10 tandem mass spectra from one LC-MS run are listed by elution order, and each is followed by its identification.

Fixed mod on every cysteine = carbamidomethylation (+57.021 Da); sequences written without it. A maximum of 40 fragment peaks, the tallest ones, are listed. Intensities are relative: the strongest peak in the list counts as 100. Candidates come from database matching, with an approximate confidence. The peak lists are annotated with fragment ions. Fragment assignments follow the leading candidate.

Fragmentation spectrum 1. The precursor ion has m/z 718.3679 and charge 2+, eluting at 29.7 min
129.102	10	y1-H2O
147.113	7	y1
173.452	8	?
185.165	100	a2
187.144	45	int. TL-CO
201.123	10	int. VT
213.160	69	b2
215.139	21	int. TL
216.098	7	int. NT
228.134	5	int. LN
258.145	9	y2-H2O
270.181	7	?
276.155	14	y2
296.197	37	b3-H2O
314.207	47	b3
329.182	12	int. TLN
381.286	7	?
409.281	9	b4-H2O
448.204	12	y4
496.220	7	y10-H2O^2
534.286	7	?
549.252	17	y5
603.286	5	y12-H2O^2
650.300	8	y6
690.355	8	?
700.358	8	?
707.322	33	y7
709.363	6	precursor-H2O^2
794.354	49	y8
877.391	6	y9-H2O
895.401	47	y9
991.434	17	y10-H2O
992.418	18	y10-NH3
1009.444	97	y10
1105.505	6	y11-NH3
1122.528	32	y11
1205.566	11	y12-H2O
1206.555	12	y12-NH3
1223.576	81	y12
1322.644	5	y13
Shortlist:
- IVTLNTSGTTGDEK	firm, 99%
PTMs: none; Backbone bonds with an ion: 12 of 13; Precursor neutral mass: 1434.721 Da

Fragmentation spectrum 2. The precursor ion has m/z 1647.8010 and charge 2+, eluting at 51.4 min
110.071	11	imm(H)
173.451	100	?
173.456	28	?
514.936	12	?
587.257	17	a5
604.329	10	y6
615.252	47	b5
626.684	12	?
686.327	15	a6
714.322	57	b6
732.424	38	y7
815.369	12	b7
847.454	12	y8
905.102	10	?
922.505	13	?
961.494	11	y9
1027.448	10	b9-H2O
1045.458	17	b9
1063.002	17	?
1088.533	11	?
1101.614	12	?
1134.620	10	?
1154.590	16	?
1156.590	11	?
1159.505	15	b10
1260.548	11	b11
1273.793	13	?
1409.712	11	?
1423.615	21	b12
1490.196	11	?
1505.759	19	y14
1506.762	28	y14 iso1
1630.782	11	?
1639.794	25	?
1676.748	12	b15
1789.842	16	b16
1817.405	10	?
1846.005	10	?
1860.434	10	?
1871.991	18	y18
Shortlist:
- ANYEHVTTENTYPGVLPNGYLNDKATDVAK	good, 90%
PTMs: none; Backbone bonds with an ion: 13 of 29; Precursor neutral mass: 3293.587 Da

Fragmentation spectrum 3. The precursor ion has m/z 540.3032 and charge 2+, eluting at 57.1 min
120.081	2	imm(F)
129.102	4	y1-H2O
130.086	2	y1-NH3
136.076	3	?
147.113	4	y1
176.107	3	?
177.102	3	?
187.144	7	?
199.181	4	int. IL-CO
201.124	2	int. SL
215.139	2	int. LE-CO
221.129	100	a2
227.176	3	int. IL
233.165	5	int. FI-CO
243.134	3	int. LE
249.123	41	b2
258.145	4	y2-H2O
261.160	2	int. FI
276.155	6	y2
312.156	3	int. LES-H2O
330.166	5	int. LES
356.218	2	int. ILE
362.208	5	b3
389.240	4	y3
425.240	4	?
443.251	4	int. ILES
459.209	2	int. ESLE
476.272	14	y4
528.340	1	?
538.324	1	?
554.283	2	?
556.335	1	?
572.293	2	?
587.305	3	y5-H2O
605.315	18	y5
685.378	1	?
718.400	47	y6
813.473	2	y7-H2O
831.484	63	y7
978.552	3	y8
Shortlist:
- TFILESLEK	firm, 99%
PTMs: none; Backbone bonds with an ion: 8 of 8; Precursor neutral mass: 1078.592 Da

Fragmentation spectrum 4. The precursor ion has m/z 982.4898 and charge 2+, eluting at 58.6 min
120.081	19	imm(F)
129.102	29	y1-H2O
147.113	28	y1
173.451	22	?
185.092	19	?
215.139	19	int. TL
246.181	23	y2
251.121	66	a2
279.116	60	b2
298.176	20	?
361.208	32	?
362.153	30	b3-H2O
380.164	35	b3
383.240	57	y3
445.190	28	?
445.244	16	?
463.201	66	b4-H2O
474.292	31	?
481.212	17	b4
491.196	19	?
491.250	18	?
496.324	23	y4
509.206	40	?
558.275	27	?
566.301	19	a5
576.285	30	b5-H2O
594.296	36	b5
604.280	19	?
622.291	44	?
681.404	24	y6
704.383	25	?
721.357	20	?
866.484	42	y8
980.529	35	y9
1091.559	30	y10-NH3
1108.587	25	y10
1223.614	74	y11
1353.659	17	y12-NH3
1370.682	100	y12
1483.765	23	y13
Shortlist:
- MFTTLFDQNGQNALHVK	firm, 99%
PTMs: none; Backbone bonds with an ion: 13 of 16; Precursor neutral mass: 1962.965 Da

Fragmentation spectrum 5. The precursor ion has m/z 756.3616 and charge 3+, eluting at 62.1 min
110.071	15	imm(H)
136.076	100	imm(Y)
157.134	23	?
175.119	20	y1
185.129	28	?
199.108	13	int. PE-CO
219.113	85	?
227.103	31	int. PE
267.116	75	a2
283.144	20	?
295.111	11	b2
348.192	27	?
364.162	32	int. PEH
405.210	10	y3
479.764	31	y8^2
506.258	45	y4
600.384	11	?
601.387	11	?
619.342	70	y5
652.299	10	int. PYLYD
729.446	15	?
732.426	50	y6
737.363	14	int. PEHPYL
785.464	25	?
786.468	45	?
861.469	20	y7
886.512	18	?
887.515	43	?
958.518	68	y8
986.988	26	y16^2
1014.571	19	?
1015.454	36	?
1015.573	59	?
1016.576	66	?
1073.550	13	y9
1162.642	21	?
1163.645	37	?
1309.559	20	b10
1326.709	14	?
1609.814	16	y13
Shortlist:
- YMPEHPYLYDPEILTTER	firm, 99%
PTMs: none; Backbone bonds with an ion: 10 of 17; Precursor neutral mass: 2266.063 Da
Likely also present: AIYFGATGGAGALLAR [z=2] - b2 185.129, b3 348.192, y6 600.384, y9 785.464, y10 886.512, y12 1014.571

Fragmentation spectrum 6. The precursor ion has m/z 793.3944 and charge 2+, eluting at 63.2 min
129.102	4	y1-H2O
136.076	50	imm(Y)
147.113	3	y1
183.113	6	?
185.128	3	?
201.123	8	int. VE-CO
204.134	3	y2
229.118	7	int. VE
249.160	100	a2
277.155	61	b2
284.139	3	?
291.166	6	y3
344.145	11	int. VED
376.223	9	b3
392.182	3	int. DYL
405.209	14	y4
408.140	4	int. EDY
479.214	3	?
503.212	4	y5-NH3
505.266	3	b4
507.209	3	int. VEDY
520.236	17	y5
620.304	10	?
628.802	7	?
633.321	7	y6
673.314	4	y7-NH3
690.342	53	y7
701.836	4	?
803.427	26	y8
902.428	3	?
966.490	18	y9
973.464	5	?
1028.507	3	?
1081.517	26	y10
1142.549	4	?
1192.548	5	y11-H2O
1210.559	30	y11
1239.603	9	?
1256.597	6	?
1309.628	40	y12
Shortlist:
- YIVEDYLGLDNSGK	firm, 99%
PTMs: none; Backbone bonds with an ion: 12 of 13; Precursor neutral mass: 1584.774 Da

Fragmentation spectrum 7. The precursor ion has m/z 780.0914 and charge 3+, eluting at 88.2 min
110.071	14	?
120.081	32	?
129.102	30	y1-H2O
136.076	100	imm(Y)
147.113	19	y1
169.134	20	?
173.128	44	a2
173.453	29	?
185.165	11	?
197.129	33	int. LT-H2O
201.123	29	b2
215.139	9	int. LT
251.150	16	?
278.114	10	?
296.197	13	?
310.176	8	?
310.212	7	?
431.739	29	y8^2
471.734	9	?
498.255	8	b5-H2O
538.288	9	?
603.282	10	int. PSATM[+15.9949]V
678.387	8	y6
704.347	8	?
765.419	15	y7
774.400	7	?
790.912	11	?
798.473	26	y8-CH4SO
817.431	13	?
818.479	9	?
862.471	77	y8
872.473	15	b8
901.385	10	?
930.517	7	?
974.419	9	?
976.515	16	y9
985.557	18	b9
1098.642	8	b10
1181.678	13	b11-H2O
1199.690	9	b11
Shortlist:
- SIESVIKDILTYNPSATM[+15.9949]VIK	firm, 99%
PTMs: oxidation on M18; Backbone bonds with an ion: 10 of 20; Precursor neutral mass: 2337.252 Da
Likely also present: GYGSPEIM[+15.9949]FPSEVLIDELAEK [z=3] - b3 278.114, y6 704.347, y7 817.431, y8 930.517

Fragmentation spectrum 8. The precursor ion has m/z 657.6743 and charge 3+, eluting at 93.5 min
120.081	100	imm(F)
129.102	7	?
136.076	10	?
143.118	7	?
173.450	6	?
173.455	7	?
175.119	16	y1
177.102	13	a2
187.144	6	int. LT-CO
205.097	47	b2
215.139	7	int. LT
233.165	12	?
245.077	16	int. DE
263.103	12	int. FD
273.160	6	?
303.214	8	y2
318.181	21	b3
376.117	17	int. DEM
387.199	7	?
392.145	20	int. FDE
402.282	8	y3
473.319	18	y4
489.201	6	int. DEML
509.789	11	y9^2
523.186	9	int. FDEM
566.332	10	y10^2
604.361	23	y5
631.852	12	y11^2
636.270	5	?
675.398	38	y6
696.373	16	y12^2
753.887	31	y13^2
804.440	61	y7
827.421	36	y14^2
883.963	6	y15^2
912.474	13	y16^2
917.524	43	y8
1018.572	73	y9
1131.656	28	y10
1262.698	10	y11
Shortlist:
- FGLFDEMLTLEAMAVKR	firm, 99%
PTMs: none; Backbone bonds with an ion: 16 of 16; Precursor neutral mass: 1970.001 Da

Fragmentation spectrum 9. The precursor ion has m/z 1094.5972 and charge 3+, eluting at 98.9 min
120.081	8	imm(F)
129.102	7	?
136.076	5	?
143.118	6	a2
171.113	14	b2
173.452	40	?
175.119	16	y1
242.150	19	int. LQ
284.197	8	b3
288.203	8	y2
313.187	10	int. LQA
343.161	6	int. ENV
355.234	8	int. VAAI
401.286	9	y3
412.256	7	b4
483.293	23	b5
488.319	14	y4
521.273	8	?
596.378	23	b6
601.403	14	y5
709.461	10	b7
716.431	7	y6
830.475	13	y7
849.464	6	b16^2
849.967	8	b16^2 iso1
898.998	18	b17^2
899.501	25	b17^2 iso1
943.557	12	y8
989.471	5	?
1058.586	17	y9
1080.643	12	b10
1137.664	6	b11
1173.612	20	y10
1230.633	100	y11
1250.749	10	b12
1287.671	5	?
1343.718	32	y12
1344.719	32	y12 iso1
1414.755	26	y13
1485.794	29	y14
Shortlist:
- AVLQAILNKEGLGFENVAAIGDDLNDLSLLR	firm, 99%
PTMs: none; Backbone bonds with an ion: 24 of 30; Precursor neutral mass: 3280.770 Da

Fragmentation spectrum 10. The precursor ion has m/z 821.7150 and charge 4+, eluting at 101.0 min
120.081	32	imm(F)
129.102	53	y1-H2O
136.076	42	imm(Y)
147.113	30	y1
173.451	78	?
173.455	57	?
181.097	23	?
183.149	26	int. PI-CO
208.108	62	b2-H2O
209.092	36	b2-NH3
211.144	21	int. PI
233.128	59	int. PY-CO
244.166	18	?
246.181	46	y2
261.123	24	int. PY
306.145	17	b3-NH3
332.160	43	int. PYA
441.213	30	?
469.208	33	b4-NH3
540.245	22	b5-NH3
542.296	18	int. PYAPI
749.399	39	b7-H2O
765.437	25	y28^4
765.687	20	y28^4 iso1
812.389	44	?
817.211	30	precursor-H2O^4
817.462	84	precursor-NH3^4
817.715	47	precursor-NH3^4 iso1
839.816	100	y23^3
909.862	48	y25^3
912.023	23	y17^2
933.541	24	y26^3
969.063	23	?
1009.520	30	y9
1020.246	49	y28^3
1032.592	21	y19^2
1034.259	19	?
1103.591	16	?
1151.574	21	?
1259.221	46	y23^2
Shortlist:
- QPPYAPIPVEKQILIIFAGAKGYLDSIDVK	good, 90%
PTMs: none; Backbone bonds with an ion: 9 of 29; Precursor neutral mass: 3282.831 Da

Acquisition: The study covers Sulfurospirillum multivorans and Sulfurospirillum cavolei NBRC 109482. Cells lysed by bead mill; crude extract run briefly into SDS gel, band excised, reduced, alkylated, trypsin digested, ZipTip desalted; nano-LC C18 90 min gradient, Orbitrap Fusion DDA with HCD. The sample: material: cells; extract: crude extract, short SDS gel cleanup. The peptides result from digestion with trypsin. These are HCD spectra acquired on Orbitrap Fusion.